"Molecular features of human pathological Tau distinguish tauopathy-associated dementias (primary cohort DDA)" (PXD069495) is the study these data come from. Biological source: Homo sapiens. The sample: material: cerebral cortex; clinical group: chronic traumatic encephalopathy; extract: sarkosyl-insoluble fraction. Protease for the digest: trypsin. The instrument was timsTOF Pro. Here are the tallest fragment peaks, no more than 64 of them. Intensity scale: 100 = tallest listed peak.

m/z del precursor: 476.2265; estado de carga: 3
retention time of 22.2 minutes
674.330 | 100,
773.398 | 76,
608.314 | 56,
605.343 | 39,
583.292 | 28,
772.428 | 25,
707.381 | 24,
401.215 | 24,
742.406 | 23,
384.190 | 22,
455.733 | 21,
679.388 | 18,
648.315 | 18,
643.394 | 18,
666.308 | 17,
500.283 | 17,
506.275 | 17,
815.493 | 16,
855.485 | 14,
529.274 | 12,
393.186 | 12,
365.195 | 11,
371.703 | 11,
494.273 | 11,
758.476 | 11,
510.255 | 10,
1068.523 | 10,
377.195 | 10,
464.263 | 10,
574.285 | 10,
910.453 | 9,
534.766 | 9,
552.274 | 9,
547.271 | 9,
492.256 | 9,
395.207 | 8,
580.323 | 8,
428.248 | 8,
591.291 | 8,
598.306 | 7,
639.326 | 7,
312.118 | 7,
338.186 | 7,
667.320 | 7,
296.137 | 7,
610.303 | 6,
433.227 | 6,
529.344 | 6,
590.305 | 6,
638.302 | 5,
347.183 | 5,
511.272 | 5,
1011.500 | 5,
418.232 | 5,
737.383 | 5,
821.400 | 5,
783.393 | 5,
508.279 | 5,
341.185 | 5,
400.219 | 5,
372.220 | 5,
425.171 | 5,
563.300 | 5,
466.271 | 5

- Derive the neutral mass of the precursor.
  In daltons, 1425.658, from (m/z − 1.00728) × 3.

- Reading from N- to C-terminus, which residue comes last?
  It is arginine (R).

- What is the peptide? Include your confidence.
  SC[Propionamide]PGTHVC[Propionamide]VPER - 0.99

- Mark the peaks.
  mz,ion
296.14,internal GTH
384.19,y3-17
393.19,internal PGTH
395.21,internal GTHV
401.22,y3
455.73,y7^2+
492.26,internal PGTHV
500.28,y4
534.77,y9^2+
574.29,y10-18^2+
583.29,y10^2+
674.33,y5
773.40,y6
910.45,y7
1011.50,y8
1068.52,y9